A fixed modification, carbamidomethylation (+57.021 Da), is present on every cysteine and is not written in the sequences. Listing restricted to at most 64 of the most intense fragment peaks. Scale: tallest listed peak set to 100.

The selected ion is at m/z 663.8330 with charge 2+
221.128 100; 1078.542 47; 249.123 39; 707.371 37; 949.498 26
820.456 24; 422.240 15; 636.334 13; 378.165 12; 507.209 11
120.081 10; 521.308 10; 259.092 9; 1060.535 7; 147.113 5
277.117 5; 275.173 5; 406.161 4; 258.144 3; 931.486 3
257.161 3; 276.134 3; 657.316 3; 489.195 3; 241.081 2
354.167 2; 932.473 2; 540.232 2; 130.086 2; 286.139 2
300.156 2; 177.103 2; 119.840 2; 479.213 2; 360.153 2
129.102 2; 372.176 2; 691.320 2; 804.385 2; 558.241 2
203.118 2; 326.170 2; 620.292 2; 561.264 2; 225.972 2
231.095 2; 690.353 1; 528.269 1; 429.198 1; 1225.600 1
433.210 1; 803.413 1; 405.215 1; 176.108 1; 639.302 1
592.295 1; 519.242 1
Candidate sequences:
1. TFEEIADVFQK	0.99
Modified residues: none
Chemical formula: C61H91N13O20
Error: +0.8 ppm
Intensity explained: 94%
Bond coverage: 10 of 10
Order not shown by the fragments: none
Explained peaks:
147.113 → y1
275.173 → y2
422.240 → y3
521.308 → y4
636.334 → y5
707.371 → y6
820.456 → y7
949.498 → y8
1078.542 → y9
1225.600 → y10
249.123 → b2
378.165 → b3
507.209 → b4
620.292 → b5
129.102 → y1-H2O
130.086 → y1-NH3
257.161 → y2-H2O
258.144 → y2-NH3
405.215 → y3-NH3
931.486 → y8-H2O
932.473 → y8-NH3
1060.535 → y9-H2O
360.153 → b3-H2O
489.195 → b4-H2O
221.128 → a2
479.213 → a4
592.295 → a5
241.081 → EE-H2O internal
259.092 → EE internal
276.134 → FQ internal
277.117 → FE internal
286.139 → ADV internal
300.156 → IAD internal
354.167 → EEI-H2O internal
372.176 → EEI internal
406.161 → FEE internal
429.198 → EIAD internal
433.210 → ADVF internal
519.242 → FEEI internal
120.081 → imm F

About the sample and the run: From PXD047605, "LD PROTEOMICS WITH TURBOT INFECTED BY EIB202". Source organism: Scophthalmus maximus. Protease: trypsin. MS/MS on Q Exactive HF, fragmentation by HCD.